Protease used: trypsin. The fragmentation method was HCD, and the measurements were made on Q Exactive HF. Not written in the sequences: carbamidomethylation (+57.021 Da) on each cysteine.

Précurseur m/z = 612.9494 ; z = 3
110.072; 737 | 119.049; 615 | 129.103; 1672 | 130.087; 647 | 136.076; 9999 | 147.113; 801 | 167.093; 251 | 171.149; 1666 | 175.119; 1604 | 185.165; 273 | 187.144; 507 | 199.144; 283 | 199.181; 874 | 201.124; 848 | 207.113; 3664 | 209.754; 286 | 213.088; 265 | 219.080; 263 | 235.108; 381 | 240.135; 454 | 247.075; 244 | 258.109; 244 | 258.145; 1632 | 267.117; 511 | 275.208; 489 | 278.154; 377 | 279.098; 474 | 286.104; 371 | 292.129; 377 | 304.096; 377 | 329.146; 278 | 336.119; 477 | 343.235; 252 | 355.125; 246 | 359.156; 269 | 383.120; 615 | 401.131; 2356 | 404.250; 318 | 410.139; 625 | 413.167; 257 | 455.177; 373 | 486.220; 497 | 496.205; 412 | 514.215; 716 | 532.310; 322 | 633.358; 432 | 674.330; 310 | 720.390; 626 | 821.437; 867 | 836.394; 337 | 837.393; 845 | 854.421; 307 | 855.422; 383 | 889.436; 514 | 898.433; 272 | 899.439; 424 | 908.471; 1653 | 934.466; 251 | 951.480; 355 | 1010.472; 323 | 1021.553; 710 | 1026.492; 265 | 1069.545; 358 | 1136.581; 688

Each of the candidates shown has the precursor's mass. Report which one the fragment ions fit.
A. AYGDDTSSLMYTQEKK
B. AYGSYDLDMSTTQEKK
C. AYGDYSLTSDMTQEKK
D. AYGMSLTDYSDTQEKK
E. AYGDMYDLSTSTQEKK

Final answer: E, AYGDMYDLSTSTQEKK.

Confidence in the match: very high, 99%
Peak annotations: 147.11 = y1; 275.21 = y2; 404.25 = y3; 532.31 = y4; 633.36 = y5; 720.39 = y6; 821.44 = y7; 908.47 = y8; 1021.55 = y9; 1136.58 = y10; 235.11 = b2; 292.13 = b3; 129.10 = y1-18; 130.09 = y1-17; 258.15 = y4-17^2+; 207.11 = a2; 201.12 = internal LS; 219.08 = internal DM-28; 247.08 = internal DM; 258.11 = internal QE; 279.10 = internal YD; 304.10 = internal GDM; 336.12 = internal YGD; 359.16 = internal TQE; 410.14 = internal DMY; 136.08 = imm(Y)